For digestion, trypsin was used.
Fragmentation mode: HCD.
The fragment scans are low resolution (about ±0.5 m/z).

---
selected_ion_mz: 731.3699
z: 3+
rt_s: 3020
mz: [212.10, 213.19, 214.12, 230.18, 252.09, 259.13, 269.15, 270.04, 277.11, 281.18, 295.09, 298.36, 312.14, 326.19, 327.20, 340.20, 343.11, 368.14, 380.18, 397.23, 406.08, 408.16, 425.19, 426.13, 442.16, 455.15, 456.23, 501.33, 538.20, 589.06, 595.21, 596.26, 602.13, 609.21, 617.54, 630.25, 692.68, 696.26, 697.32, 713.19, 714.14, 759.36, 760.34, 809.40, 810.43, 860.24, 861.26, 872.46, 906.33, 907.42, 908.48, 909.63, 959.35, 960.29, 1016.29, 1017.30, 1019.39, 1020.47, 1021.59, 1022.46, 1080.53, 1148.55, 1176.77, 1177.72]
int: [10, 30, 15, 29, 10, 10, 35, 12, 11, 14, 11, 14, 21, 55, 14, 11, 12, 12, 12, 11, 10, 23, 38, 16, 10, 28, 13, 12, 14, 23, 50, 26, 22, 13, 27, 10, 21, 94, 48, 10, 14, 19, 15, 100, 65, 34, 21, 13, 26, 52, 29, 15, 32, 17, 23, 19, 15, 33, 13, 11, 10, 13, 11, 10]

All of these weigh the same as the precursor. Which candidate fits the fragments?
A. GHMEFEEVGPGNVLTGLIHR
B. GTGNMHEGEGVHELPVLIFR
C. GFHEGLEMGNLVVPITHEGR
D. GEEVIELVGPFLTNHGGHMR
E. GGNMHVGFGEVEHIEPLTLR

It's A: GHMEFEEVGPGNVLTGLIHR. A count of matched b and y ions gives 21 for A, 1 for B, 6 for C, 3 for D and 5 for E.

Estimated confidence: near certain
Marked peaks: 213.19 -> y3++ | 295.09 -> y2-NH3 | 312.14 -> y2 | 326.19 -> b3 | 408.16 -> y3-NH3 | 425.19 -> y3 | 455.15 -> b4 | 538.20 -> y4 | 589.06 -> y11++ | 595.21 -> y5 | 602.13 -> b5 | 617.54 -> y12++ | 692.68 -> b13++ | 696.26 -> y6 | 697.32 -> y6 iso1 | 713.19 -> b6-H2O | 809.40 -> y7 | 810.43 -> y7 iso1 | 860.24 -> b7 | 861.26 -> b7 iso1 | 908.48 -> y8 | 909.63 -> y8 iso1 | 959.35 -> b8 | 960.29 -> b8 iso1 | 1016.29 -> b9